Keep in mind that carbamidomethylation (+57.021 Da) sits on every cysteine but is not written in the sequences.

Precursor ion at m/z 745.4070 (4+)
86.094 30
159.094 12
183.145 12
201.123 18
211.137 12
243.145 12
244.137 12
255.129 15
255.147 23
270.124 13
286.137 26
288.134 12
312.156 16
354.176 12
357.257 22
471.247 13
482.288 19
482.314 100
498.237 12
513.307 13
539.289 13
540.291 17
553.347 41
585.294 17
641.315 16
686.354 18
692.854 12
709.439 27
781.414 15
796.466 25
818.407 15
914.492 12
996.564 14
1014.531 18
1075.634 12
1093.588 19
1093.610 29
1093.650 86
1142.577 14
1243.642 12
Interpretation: LGDLWTLDIDTLTWNKPSLSGVAPLPR
Assignment confidence: strong
Mods: none; Molecular formula: C137H216N34O40; Error: +2.5 ppm; Intensity explained: 61%; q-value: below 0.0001; Species: Homo sapiens; Precursor neutral mass: 2977.599 Da
Fragment matches:
- y4, 482.314
- y5, 553.347
- y7, 709.439
- y8, 796.466
- y11, 1093.650
- b3, 286.137
- b5, 585.294
- b6, 686.354
- b10, 1142.577
- b11, 1243.642
- y2-NH3, 255.147
- y11-H2O, 1075.634
- b7-H2O, 781.414
- int SL, 201.123
- int NK, 243.145
- int WT-H2O, 270.124
- int WT, 288.134
- L/I immonium, 86.094
- W immonium, 159.094

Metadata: The analysed material came from Homo sapiens. Sample details: material: induced pluripotent stem cells; strain: 32R1-P32. Proteins were subjected to digestion with trypsin. The instrument in this experiment was TripleTOF 5600.